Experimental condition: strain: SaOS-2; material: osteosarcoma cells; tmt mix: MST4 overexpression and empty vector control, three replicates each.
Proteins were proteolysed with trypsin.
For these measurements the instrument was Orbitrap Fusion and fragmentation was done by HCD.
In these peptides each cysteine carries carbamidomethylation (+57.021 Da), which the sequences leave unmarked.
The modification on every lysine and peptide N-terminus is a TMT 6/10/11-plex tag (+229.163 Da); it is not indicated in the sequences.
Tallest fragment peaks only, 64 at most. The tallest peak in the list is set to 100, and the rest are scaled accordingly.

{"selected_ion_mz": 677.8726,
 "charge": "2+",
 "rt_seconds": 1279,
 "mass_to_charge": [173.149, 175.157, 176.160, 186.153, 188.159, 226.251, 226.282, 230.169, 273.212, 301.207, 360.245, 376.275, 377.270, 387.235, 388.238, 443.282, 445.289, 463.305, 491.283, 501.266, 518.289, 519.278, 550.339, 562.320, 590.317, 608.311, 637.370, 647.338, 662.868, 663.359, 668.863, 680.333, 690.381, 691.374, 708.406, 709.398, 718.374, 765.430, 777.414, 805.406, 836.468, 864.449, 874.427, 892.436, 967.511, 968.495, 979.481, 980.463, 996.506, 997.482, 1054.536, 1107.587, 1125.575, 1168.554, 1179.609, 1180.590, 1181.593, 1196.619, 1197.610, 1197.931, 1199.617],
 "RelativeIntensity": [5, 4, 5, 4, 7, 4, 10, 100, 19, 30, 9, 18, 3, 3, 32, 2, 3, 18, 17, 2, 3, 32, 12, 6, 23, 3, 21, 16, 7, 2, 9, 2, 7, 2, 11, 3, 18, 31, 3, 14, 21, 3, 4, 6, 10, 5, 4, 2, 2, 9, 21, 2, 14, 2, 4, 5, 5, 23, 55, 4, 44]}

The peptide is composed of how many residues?
10 residues.

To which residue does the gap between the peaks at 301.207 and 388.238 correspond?
The difference is 87.031, which corresponds to serine (S), residue mass 87.032.

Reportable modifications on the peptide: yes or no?
No modifications to list.

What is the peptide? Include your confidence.
ASMAGASSSK
Posterior probability: 99%

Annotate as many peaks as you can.
y1 376.275
y2 463.305
y3 550.339
y4 637.370
y5 708.406
y6 765.430
y7 836.468
y8 967.511
y9 1054.536
b1 301.207
b2 388.238
b3 519.278
b4 590.317
b5 647.338
b6 718.374
b7 805.406
b8 892.436
b9 979.481
y5-NH3 691.374
b3-H2O 501.266
b8-H2O 874.427
a1 273.212
a2 360.245
a3 491.283
a4 562.320
a6 690.381
a7 777.414
a8 864.449
precursor-H2O++ 668.863
tag ion 230.169